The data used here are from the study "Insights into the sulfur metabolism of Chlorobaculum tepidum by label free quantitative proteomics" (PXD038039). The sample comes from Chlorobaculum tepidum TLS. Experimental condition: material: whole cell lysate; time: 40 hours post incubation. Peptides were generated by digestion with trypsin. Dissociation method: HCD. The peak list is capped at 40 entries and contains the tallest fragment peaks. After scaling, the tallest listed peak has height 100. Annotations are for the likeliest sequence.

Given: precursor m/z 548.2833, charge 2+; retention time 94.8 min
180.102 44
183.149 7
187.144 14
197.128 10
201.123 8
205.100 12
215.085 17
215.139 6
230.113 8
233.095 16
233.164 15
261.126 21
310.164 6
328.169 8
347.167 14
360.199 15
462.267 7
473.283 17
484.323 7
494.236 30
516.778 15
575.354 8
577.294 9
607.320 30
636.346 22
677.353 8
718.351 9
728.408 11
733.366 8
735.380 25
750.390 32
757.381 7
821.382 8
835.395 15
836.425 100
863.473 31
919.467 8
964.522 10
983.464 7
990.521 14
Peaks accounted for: 360.199 is y3 | 473.283 is y4 | 636.346 is y5 | 750.390 is y6 | 863.473 is y7 | 964.522 is y8 | 233.095 is b2 | 310.164 is y5-NH3²⁺ | 733.366 is y6-NH3 | 215.085 is b2-H2O | 328.169 is b3-H2O | 205.100 is a2
Possible sequences:
1) MTLNYLANR (99%)
Molecular formula: C47H78N14O14S
Calculated mass: 1094.5543 Da
Error: -2.0 ppm
Explained intensity: 29%
Source protein: Oxidoreductase, FAD-binding (CT1139, Q8KDB5)
Protein's organism: Chlorobaculum tepidum
Precursor neutral mass: 1094.552 Da
Order taken from the database: A7-R9
Likely interfering peptide: LM(ox)TQLFGDR, charge 2, m/z 548.78; its peaks: 261.126 is b2 | 347.167 is y3 | 494.236 is y4 | 607.320 is y5 | 735.380 is y6 | 836.425 is y7 | 983.464 is y8